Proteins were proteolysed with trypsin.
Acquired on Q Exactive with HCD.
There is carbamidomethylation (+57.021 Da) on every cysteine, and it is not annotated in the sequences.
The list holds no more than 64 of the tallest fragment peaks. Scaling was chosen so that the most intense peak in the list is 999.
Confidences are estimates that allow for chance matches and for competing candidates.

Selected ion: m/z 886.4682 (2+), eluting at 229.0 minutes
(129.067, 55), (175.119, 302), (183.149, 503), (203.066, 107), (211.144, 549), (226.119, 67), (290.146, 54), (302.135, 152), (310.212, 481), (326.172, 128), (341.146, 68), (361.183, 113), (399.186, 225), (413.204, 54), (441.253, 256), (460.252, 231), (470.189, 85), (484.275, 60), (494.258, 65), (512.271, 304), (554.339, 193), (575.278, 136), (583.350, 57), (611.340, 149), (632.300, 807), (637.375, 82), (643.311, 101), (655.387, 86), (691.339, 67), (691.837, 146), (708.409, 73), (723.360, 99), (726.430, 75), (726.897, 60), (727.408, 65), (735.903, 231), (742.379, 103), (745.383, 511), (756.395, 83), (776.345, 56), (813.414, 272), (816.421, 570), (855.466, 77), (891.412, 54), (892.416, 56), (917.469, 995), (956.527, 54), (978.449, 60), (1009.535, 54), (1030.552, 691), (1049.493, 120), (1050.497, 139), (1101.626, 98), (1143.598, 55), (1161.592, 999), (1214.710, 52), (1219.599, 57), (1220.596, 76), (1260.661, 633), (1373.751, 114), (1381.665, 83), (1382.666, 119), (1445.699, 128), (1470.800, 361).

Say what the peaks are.
175.119 is y1; 183.149 is int PI-CO; 203.066 is b2; 211.144 is int PI; 290.146 is y2; 302.135 is b3; 310.212 is int VPI; 361.183 is y3; 399.186 is b4; 441.253 is int PIVM; 460.252 is y4; 484.275 is a5; 494.258 is b5-H2O; 512.271 is b5; 554.339 is int PIVML; 575.278 is y5; 611.340 is b6; 632.300 is y6; 655.387 is int PIVMLT; 726.897 is y14-H2O++; 735.903 is y14++; 742.379 is b7; 745.383 is y7; 816.421 is y8; 855.466 is b8; 917.469 is y9; 1009.535 is b10-H2O; 1030.552 is y10; 1161.592 is y11; 1260.661 is y12; 1373.751 is y13; 1470.800 is y14

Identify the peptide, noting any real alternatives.
SDVPIVMLTALGDVADR
Assignment confidence: very high